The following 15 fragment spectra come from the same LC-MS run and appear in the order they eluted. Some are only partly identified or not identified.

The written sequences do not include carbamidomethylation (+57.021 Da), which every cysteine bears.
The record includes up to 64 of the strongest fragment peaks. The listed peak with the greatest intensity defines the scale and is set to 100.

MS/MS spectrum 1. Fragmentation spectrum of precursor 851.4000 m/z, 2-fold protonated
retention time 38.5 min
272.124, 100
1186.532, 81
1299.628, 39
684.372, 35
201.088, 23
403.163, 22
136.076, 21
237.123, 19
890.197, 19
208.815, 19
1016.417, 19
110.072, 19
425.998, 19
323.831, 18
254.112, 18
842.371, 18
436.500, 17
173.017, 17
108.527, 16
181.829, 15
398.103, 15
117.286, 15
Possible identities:
1. [+42.0106]-SAAMLGNSEDHTALSR (speculative, 35%)
Fragment ions:
272.124, 100 b3
1186.532, 81 y11
1299.628, 39 y12
684.372, 35 y6
201.088, 23 b2
403.163, 22 b4
136.076, 21 unknown
237.123, 19 unknown
890.197, 19 unknown
208.815, 19 unknown
1016.417, 19 unknown
110.072, 19 Imm-H
425.998, 19 unknown
323.831, 18 unknown
254.112, 18 b3-H2O
842.371, 18 unknown
436.500, 17 unknown
173.017, 17 unknown
108.527, 16 unknown
181.829, 15 unknown
398.103, 15 unknown
117.286, 15 unknown

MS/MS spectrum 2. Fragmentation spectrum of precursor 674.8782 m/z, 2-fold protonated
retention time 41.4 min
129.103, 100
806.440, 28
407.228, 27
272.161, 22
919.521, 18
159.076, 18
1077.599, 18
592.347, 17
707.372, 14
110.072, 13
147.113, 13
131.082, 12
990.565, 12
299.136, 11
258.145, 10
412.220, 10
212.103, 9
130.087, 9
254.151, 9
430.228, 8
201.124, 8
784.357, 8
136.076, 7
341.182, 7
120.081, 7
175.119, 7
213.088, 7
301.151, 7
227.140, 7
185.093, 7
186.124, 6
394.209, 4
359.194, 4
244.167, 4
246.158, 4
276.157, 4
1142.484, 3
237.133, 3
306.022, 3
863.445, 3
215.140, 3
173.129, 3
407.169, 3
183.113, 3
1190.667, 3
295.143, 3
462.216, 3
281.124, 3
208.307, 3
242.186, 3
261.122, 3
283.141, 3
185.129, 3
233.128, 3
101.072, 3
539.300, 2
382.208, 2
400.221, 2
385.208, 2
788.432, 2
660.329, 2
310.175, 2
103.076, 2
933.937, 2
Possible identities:
1. SALSAIVN[+0.9840]GKPYK (firm, 99%)
Mods: deamidation on N8
Fragment ions:
129.103, 100 y1-H2O
806.440, 28 y7
407.228, 27 y3
272.161, 22 b3
919.521, 18 y8
159.076, 18 b2
1077.599, 18 y10
592.347, 17 y5
707.372, 14 y6
110.072, 13 unknown
147.113, 13 y1
131.082, 12 a2
990.565, 12 y9
299.136, 11 unknown
258.145, 10 unknown
412.220, 10 b5-H2O
212.103, 9 unknown
130.087, 9 y1-NH3
254.151, 9 b3-H2O
430.228, 8 b5
201.124, 8 int LS
784.357, 8 unknown
136.076, 7 Imm-Y
341.182, 7 b4-H2O
120.081, 7 unknown
175.119, 7 unknown
213.088, 7 unknown
301.151, 7 int N[+0.9840]GK
227.140, 7 unknown
185.093, 7 unknown
186.124, 6 int GK
394.209, 4 unknown
359.194, 4 b4
244.167, 4 a3
246.158, 4 unknown
276.157, 4 unknown
1142.484, 3 unknown
237.133, 3 unknown
306.022, 3 unknown
863.445, 3 unknown
215.140, 3 unknown
173.129, 3 int LS-CO
407.169, 3 unknown
183.113, 3 int LS-H2O
1190.667, 3 y11
295.143, 3 unknown
462.216, 3 unknown
281.124, 3 unknown
208.307, 3 unknown
242.186, 3 unknown
261.122, 3 int PY
283.141, 3 unknown
185.129, 3 int AL
233.128, 3 int PY-CO
101.072, 3 unknown
539.300, 2 y10²⁺
382.208, 2 unknown
400.221, 2 int VN[+0.9840]GK
385.208, 2 int IVN[+0.9840]G
788.432, 2 unknown
660.329, 2 unknown
310.175, 2 y2
103.076, 2 unknown
933.937, 2 unknown

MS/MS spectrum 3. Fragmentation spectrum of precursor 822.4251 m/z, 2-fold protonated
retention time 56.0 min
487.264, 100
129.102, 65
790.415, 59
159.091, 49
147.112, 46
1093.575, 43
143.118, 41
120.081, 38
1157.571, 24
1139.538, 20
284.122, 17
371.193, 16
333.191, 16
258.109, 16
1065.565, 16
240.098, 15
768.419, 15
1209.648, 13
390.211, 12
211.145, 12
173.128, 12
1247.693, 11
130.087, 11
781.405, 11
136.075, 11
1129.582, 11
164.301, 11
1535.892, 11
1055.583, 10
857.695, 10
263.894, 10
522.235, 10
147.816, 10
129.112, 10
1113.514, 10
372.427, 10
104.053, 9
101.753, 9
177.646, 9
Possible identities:
1. [+42.0106]-TNLAM[+15.9949]MRPALPGWK (good, 85%)
Mods: acetylation on the N-terminus and oxidation on M5
Fragment ions:
487.264, 100 y4
129.102, 65 y1-H2O
790.415, 59 unknown
159.091, 49 Imm-W
147.112, 46 y1
1093.575, 43 b10-CH4SO
143.118, 41 unknown
120.081, 38 unknown
1157.571, 24 b10
1139.538, 20 unknown
284.122, 17 unknown
371.193, 16 b3
333.191, 16 y2
258.109, 16 b2
1065.565, 16 unknown
240.098, 15 b2-H2O
768.419, 15 unknown
1209.648, 13 y11-CH4SO
390.211, 12 y3
211.145, 12 unknown
173.128, 12 unknown
1247.693, 11 unknown
130.087, 11 y1-NH3
781.405, 11 unknown
136.075, 11 unknown
1129.582, 11 a10
164.301, 11 unknown
1535.892, 11 unknown
1055.583, 10 y9
857.695, 10 unknown
263.894, 10 unknown
522.235, 10 unknown
147.816, 10 unknown
129.112, 10 Imm-R
1113.514, 10 unknown
372.427, 10 unknown
104.053, 9 Imm-M
101.753, 9 unknown
177.646, 9 unknown

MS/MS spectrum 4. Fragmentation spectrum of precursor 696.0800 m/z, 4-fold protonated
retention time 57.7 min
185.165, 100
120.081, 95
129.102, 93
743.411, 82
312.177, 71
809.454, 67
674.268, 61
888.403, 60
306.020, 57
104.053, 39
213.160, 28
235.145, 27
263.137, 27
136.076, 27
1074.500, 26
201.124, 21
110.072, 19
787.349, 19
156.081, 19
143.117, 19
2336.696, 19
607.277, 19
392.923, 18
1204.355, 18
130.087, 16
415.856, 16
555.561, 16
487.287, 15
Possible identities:
1. LVPADNEKGFDVASMMSVTLSCDHR isolated at M+2 (good, 85%)
2. LVPADN[+0.9840]EKGFDVASMMSVTLSCDHR isolated at M+1 (speculative, 5%)
Mods: only the fixed ones
Fragment ions, assuming the first:
185.165, 100 a2
120.081, 95 Imm-F
129.102, 93 unknown
743.411, 82 unknown
312.177, 71 y2
809.454, 67 unknown
674.268, 61 y5
888.403, 60 y7
306.020, 57 unknown
104.053, 39 Imm-M
213.160, 28 b2
235.145, 27 unknown
263.137, 27 unknown
136.076, 27 unknown
1074.500, 26 y9
201.124, 21 int VT
110.072, 19 Imm-H
787.349, 19 y6
156.081, 19 unknown
143.117, 19 unknown
2336.696, 19 unknown
607.277, 19 unknown
392.923, 18 unknown
1204.355, 18 unknown
130.087, 16 unknown
415.856, 16 unknown
555.561, 16 unknown
487.287, 15 unknown

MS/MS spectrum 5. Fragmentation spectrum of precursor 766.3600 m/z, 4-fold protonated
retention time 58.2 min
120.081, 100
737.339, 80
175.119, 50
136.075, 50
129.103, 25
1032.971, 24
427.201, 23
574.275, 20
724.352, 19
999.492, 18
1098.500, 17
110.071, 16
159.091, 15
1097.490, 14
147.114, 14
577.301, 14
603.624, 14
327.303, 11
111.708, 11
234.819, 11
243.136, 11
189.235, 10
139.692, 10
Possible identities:
1. KGDLYFNSGDLLM[+15.9949]VDHENFIYFHDR isolated at M+1 (good, 85%)
Mods: oxidation on M13
Fragment ions:
120.081, 100 Imm-F
737.339, 80 y5
175.119, 50 y1
136.075, 50 Imm-Y
129.103, 25 unknown
1032.971, 24 b18²⁺
427.201, 23 y3
574.275, 20 y4
724.352, 19 unknown
999.492, 18 unknown
1098.500, 17 b10 iso1
110.071, 16 Imm-H
159.091, 15 unknown
1097.490, 14 b10
147.114, 14 unknown
577.301, 14 b5
603.624, 14 unknown
327.303, 11 unknown
111.708, 11 unknown
234.819, 11 unknown
243.136, 11 unknown
189.235, 10 unknown
139.692, 10 unknown

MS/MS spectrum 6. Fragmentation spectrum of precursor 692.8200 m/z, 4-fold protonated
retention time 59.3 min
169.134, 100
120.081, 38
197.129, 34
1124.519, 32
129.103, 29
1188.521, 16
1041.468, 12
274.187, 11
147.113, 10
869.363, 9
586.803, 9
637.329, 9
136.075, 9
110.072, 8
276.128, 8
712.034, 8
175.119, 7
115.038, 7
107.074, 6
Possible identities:
1. KYEEGFDPYSMFTPEQIMGKDVR isolated at M+1 (tentative, 60%)
Fragment ions:
169.134, 100 unknown
120.081, 38 Imm-F
197.129, 34 unknown
1124.519, 32 unknown
129.103, 29 unknown
1188.521, 16 unknown
1041.468, 12 unknown
274.187, 11 y2
147.113, 10 unknown
869.363, 9 b7
586.803, 9 y10²⁺
637.329, 9 y11²⁺
136.075, 9 Imm-Y
110.072, 8 unknown
276.128, 8 unknown
712.034, 8 unknown
175.119, 7 y1
115.038, 7 unknown
107.074, 6 unknown

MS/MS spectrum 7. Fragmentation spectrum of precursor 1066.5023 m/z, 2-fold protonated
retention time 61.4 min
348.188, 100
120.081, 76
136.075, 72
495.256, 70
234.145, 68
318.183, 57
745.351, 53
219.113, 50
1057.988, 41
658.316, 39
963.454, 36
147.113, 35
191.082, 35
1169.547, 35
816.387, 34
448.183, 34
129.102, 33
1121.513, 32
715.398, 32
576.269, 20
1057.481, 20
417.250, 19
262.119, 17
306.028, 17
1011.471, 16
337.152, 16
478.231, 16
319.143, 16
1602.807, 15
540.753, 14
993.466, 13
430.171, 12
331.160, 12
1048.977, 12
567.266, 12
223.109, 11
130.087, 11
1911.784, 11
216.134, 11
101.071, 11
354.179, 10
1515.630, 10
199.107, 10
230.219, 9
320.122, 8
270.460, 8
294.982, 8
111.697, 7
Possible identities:
1. KGEQTSSGTLSAFASYFNSK, carrying a sodium ion in place of a proton (+21.982 Da) at an undetermined site (good, 90%)
Fragment ions:
348.188, 100 y3
120.081, 76 Imm-F
136.075, 72 Imm-Y
495.256, 70 y4
234.145, 68 y2
318.183, 57 unknown
745.351, 53 y6
219.113, 50 int AF
1057.988, 41 parent-NH3²⁺
658.316, 39 y5
963.454, 36 y8
147.113, 35 y1
191.082, 35 unknown
1169.547, 35 b12
816.387, 34 y7
448.183, 34 b4-NH3
129.102, 33 y1-H2O
1121.513, 32 y10
715.398, 32 unknown
576.269, 20 b12-H2O²⁺
1057.481, 20 parent-H2O²⁺
417.250, 19 unknown
262.119, 17 int FN
306.028, 17 unknown
1011.471, 16 b10
337.152, 16 b3
478.231, 16 y4-NH3
319.143, 16 b3-H2O
1602.807, 15 unknown
540.753, 14 b11-H2O²⁺
993.466, 13 b10-H2O
430.171, 12 unknown
331.160, 12 y3-NH3
1048.977, 12 unknown
567.266, 12 unknown
223.109, 11 unknown
130.087, 11 y1-NH3
1911.784, 11 unknown
216.134, 11 y2-H2O
101.071, 11 Imm-Q
354.179, 10 unknown
1515.630, 10 unknown
199.107, 10 unknown
230.219, 9 unknown
320.122, 8 b3-NH3
270.460, 8 unknown
294.982, 8 unknown
111.697, 7 unknown

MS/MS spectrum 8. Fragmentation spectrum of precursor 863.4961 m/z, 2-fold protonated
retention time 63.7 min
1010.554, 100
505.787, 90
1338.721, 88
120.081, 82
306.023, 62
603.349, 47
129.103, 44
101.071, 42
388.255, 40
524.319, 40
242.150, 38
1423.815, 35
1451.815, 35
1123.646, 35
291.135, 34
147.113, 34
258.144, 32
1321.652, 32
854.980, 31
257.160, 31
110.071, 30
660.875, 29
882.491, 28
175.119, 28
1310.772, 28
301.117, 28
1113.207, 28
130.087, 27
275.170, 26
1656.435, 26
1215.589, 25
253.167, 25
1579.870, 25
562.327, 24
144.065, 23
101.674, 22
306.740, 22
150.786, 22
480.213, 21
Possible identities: no confident match

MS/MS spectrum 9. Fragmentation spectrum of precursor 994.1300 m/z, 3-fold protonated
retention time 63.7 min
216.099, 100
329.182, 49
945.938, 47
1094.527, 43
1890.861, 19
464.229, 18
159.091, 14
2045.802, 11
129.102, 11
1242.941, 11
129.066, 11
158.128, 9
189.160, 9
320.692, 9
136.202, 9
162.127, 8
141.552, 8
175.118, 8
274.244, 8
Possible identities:
1. TNLAMM[+15.9949]NPSLPGWKVECVGDDIAWMK isolated at M+1 (speculative, 25%)
2. TNLAM[+15.9949]MNPSLPGWKVECVGDDIAWMK isolated at M+1 (speculative, 15%)
3. TNLAM[+15.9949]MN[+0.9840]PSLPGWKVECVGDDIAWMK (speculative, 15%)
Fragment ions, assuming the first:
216.099, 100 b2
329.182, 49 b3
945.938, 47 y16²⁺
1094.527, 43 y19²⁺
1890.861, 19 y16
464.229, 18 y3
159.091, 14 Imm-W
2045.802, 11 unknown
129.102, 11 y1-H2O
1242.941, 11 unknown
129.066, 11 unknown
158.128, 9 unknown
189.160, 9 unknown
320.692, 9 unknown
136.202, 9 unknown
162.127, 8 unknown
141.552, 8 unknown
175.118, 8 unknown
274.244, 8 unknown

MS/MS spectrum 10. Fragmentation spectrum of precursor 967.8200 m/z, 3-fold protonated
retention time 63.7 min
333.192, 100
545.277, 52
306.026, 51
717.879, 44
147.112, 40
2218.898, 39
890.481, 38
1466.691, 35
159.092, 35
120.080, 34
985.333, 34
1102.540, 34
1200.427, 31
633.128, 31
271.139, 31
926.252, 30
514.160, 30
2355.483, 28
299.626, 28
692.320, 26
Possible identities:
1. AAQIGAHTLSGACLDPGAFKELFPDWK isolated at M+1 (tentative, 60%)
Fragment ions:
333.192, 100 y2
545.277, 52 y4
306.026, 51 unknown
717.879, 44 y12²⁺
147.112, 40 y1
2218.898, 39 unknown
890.481, 38 unknown
1466.691, 35 b15
159.092, 35 Imm-W
120.080, 34 Imm-F
985.333, 34 unknown
1102.540, 34 unknown
1200.427, 31 unknown
633.128, 31 unknown
271.139, 31 b3
926.252, 30 unknown
514.160, 30 unknown
2355.483, 28 unknown
299.626, 28 unknown
692.320, 26 unknown

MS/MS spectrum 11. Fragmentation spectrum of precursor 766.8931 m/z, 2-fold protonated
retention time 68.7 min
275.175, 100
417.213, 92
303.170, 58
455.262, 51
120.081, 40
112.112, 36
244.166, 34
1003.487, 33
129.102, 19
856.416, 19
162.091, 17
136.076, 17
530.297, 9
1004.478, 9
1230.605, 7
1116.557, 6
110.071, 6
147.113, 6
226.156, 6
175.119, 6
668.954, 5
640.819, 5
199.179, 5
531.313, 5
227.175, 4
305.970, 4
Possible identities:
1. [+26.0157]-YLNIFGESQPNPK (good, 85%)
Mods: an acetaldehyde adduct on the N-terminus
Fragment ions:
275.175, 100 a2
417.213, 92 b3
303.170, 58 b2
455.262, 51 y4
120.081, 40 Imm-F
112.112, 36 unknown
244.166, 34 y2
1003.487, 33 y9
129.102, 19 y1-H2O
856.416, 19 y8
162.091, 17 a1
136.076, 17 Imm-Y
530.297, 9 b4
1004.478, 9 unknown
1230.605, 7 y11
1116.557, 6 y10
110.071, 6 unknown
147.113, 6 y1
226.156, 6 y2-H2O
175.119, 6 unknown
668.954, 5 unknown
640.819, 5 unknown
199.179, 5 unknown
531.313, 5 unknown
227.175, 4 unknown
305.970, 4 unknown

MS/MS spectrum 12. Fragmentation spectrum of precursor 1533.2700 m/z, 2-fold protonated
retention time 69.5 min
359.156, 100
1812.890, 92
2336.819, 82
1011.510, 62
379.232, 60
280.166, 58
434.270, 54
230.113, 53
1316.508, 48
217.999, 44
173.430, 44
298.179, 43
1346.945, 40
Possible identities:
1. QTEVPLSVPWDPSNQVYLSYNNVSSLK isolated at M+1 (tentative, 55%)
Fragment ions:
359.156, 100 b3
1812.890, 92 unknown
2336.819, 82 unknown
1011.510, 62 y9
379.232, 60 unknown
280.166, 58 int PLS-H2O
434.270, 54 unknown
230.113, 53 b2
1316.508, 48 unknown
217.999, 44 unknown
173.430, 44 unknown
298.179, 43 int PLS
1346.945, 40 unknown

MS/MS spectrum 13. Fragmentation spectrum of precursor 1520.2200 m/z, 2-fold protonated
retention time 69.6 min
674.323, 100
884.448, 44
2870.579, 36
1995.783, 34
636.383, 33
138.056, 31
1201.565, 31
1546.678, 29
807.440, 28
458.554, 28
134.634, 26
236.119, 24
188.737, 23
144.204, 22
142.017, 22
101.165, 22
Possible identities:
1. TSNTDGIDSFLDKVDEVSTEPIPESWR isolated at M+2 (tentative, 50%)
2. TSN[+0.9840]TDGIDSFLDKVDEVSTEPIPESWR isolated at M+1 (speculative, 5%)
Fragment ions, assuming the first:
674.323, 100 y5
884.448, 44 y7
2870.579, 36 unknown
1995.783, 34 unknown
636.383, 33 unknown
138.056, 31 unknown
1201.565, 31 y10
1546.678, 29 unknown
807.440, 28 unknown
458.554, 28 unknown
134.634, 26 unknown
236.119, 24 unknown
188.737, 23 unknown
144.204, 22 unknown
142.017, 22 unknown
101.165, 22 unknown

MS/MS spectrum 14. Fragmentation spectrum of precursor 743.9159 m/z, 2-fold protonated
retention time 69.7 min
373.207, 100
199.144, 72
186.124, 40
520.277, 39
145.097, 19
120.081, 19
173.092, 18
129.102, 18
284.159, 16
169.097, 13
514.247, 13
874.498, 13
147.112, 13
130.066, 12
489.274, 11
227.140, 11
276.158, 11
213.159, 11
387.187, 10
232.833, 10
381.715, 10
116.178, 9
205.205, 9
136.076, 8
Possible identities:
1. [+42.0106]-ALGTEVIQLFPEK (good, 85%)
Mods: acetylation on the N-terminus
Fragment ions:
373.207, 100 y3
199.144, 72 a2
186.124, 40 unknown
520.277, 39 y4
145.097, 19 unknown
120.081, 19 Imm-F
173.092, 18 unknown
129.102, 18 y1-H2O
284.159, 16 b3
169.097, 13 unknown
514.247, 13 b5
874.498, 13 y7
147.112, 13 y1
130.066, 12 unknown
489.274, 11 unknown
227.140, 11 b2
276.158, 11 y2
213.159, 11 int VI
387.187, 10 int GTEV
232.833, 10 unknown
381.715, 10 unknown
116.178, 9 unknown
205.205, 9 unknown
136.076, 8 unknown

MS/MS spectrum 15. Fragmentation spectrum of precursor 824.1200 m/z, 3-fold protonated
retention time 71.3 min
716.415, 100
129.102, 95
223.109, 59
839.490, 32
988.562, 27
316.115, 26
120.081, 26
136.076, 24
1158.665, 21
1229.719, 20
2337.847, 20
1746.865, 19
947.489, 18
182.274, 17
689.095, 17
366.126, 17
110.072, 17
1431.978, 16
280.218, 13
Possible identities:
1. SYDEAILHLVVAGLGSKPLISMR isolated at M+1 (good, 90%)
Mods: none
Fragment ions:
716.415, 100 y6
129.102, 95 unknown
223.109, 59 a2
839.490, 32 y16²⁺
988.562, 27 y9
316.115, 26 int DEA
120.081, 26 unknown
136.076, 24 Imm-Y
1158.665, 21 y11
1229.719, 20 y12
2337.847, 20 unknown
1746.865, 19 unknown
947.489, 18 unknown
182.274, 17 unknown
689.095, 17 unknown
366.126, 17 b3
110.072, 17 Imm-H
1431.978, 16 unknown
280.218, 13 unknown

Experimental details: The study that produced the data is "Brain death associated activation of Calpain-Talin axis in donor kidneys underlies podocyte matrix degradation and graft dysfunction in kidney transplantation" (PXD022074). The biological source of the sample is Homo sapiens. Biopsies homogenised in RIPA with inhibitors; pools of five per outcome separated by SDS-PAGE, lanes cut into horizontal slices, in-gel reduction, alkylation and trypsin digestion; nano-UHPLC-MS/MS on Q Exactive HF, label-free. The sample: run type: fraction series; material: kidney cortex biopsy, pooled; fraction: gel slice 11. Digestion: trypsin. Data acquired on Q Exactive HF.